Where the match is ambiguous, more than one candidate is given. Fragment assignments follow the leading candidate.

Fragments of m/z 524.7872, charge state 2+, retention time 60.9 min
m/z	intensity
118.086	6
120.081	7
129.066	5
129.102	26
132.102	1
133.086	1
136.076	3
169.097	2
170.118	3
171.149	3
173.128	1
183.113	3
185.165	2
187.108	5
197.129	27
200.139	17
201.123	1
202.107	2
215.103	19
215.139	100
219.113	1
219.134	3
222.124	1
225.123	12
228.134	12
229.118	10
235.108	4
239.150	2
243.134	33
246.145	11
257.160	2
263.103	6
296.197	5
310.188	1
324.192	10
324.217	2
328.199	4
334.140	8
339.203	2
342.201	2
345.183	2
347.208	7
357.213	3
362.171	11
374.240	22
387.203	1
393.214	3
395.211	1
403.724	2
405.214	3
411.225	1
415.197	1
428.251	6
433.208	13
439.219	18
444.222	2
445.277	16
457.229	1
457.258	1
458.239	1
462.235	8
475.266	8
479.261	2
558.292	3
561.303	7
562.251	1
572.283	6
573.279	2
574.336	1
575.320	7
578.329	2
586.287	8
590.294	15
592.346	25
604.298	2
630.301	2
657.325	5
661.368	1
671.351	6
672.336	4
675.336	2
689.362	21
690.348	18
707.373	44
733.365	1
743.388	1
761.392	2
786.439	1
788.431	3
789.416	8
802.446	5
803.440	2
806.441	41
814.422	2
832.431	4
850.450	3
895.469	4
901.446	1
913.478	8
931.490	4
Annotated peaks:
118.086,y1+
120.081,F immonium
187.108,int. VD-CO
200.139,int. AK
215.103,int. VD
215.139,a2+
219.113,int. FA
225.123,b2-H2O+
228.134,y2-H2O+
229.118,y2-NH3+
235.108,int. DF-CO
243.134,b2+
246.145,y2+
257.160,int. KQ
263.103,int. DF
324.192,b3-H2O+
328.199,int. AKQ
334.140,int. DFA
342.201,b3+
345.183,y6-H2O++
347.208,int. FAK
357.213,y3-NH3+
362.171,int. VDF
374.240,y3+
393.214,b7-H2O++
395.211,y7-NH3++
403.724,y7++
428.251,y4-NH3+
433.208,int. VDFA
439.219,b4-H2O+
445.277,y4+
457.229,b4+
462.235,int. DFAK
475.266,int. FAKQ
575.320,y5-NH3+
586.287,b5-H2O+
592.346,y5+
604.298,b5+
657.325,b6-H2O+
675.336,b6+
689.362,y6-H2O+
690.348,y6-NH3+
707.373,y6+
788.431,y7-H2O+
789.416,y7-NH3+
806.441,y7+
913.478,b8-H2O+
931.490,b8+
Proposed peptide: EIVDFAKQV [99%]
Mass error: -0.2 ppm | Intensity explained: 76% | Precursor neutral mass: 1047.560 Da | Residues the ladder does not order: E1-I2

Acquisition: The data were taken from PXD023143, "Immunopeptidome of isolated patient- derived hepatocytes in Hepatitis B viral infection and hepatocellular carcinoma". Source organism: Homo sapiens. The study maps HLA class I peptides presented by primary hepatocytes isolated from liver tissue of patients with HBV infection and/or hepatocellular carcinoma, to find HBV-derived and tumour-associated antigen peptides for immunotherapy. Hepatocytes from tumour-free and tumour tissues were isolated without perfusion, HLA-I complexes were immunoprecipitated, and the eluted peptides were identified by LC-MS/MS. The sample: extract: HLA-I bound peptides (immunoprecipitation). The peptides were not produced by a protease digestion step. Acquisition details: instrument Orbitrap Fusion Lumos, fragmentation HCD.